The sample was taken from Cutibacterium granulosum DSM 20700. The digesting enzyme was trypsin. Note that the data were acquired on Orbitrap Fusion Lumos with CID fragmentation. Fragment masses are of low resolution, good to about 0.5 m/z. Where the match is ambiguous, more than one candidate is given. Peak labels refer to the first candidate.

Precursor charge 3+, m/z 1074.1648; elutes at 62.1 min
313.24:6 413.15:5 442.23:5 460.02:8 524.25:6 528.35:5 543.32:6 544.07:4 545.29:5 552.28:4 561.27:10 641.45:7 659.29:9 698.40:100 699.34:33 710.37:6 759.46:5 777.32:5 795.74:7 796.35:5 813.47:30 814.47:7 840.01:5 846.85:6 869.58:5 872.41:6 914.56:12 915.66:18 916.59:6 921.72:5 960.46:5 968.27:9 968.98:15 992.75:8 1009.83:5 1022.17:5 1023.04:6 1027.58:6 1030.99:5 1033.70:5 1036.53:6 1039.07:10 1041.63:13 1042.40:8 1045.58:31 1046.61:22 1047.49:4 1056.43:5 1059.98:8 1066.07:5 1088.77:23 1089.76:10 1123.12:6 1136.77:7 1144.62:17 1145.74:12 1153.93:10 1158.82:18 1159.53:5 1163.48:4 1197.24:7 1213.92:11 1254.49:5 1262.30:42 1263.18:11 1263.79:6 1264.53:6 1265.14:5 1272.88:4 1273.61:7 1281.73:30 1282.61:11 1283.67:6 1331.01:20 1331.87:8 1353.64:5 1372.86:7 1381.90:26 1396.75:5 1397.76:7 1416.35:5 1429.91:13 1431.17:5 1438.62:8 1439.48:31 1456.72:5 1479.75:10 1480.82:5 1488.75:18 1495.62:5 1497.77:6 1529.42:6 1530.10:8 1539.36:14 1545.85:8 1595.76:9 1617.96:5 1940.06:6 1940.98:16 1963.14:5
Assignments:
| m/z | ion |
|---|---|
| 698.40 | y(6) |
| 1262.30 | b(22)^2 |
| 699.34 | y(6) iso1 |
| 1045.58 | y(9) |
| 813.47 | y(7) |
| 1281.73 | y(11) |
| 1088.77 | b(19)^2 |
| 1046.61 | y(9) iso1 |
| 1331.01 | y(23)^2 |
| 1158.82 | y(20)^2 |
| 1144.62 | y(10) |
| 1429.91 | y(25)-H2O^2 |
| 1041.63 | y(18)^2 |
| 1145.74 | y(10) iso1 |
| 914.56 | y(8) |
| 1282.61 | y(11) iso1 |
| 1153.93 | b(20)^2 |
| 1039.07 | b(18)^2 |
| 561.27 | b(5) |
| 659.29 | b(6)-NH3 |
| 968.27 | y(17)^2 |
| 992.75 | y(26)^3 |
| 814.47 | y(7) iso1 |
| 641.45 | y(11)^2 |
| 543.32 | b(5)-H2O |
| 1027.58 | y(9)-H2O |
| 1940.06 | b(17) |
| 777.32 | b(7) |
| 1396.75 | y(12) |
| 759.46 | b(7)-H2O |
| 442.23 | b(4)-H2O |
First choice: MNVDTDTQYAFSRPVVDHVMTN[+0.9840]YSGMLK
Estimated probability: 95%
Runners-up: none
Formula: C139H214N36O46S3
Monoisotopic mass: 3219.4675 Da
Precursor mass error: +1.6 ppm
Stretches of unproven order: M1-N2, V3-T5, D6-T7, Y9-A10, S12-V16, Y23-K28